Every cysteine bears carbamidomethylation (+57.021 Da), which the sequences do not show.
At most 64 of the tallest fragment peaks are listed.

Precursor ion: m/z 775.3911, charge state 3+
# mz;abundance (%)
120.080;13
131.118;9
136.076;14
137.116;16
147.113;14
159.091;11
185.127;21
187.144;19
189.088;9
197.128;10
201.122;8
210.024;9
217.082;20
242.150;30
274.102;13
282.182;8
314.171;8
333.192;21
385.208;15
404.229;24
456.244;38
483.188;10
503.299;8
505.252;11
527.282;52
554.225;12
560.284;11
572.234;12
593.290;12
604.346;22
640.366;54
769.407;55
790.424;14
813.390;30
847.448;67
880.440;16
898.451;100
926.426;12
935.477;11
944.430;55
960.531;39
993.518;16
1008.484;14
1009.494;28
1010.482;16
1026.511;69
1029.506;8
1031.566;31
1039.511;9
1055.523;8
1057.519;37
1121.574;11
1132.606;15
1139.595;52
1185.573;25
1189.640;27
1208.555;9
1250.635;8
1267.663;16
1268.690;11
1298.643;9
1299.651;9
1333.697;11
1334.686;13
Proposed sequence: LK[+8.0142]SM[+15.9949]EAEMIQLQEELAAAER[+10.0083]
Est. probability: 98%
Mods: a heavy SILAC label on K2, oxidation on M4 and a heavy SILAC label on R20 | Chemical formula: C84[13C]12H164N20[15N]6O35S2 | Cleavages seen: 13 of 19 | Protein: Myosin-9 (MYH9, P35579) | Residues: 1675-1694 | Taxon: Homo sapiens | Measured neutral mass: 2323.151 Da | Order taken from the database: L1-E7
Ions assigned: y1 at 185.13, int(IQ) at 242.15, y2 at 314.17, y3 at 385.21, y4 at 456.24, y5 at 527.28, b10^2+ at 593.29, y6 at 640.37, y7 at 769.41, b7 at 813.39, y8-H2O at 880.44, y8 at 898.45, b8-H2O at 926.43, b8 at 944.43, b9-CH4SO at 993.52, y9 at 1026.51, b9-H2O at 1039.51, b9 at 1057.52, y10-H2O at 1121.57, y10 at 1139.60, b10 at 1185.57, y11-NH3 at 1250.64, y11 at 1267.66

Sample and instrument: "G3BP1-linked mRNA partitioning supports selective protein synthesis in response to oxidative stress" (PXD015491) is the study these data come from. The biological material was derived from Homo sapiens. The sample: strain: PC-3; material: cells; extract: streptavidin pull-down of APEX-biotinylated proteins; silac mix: light empty-vector APEX control and heavy APEX-G3BP1. Proteins were cut into peptides with trypsin. Acquired on Orbitrap Fusion Lumos with HCD.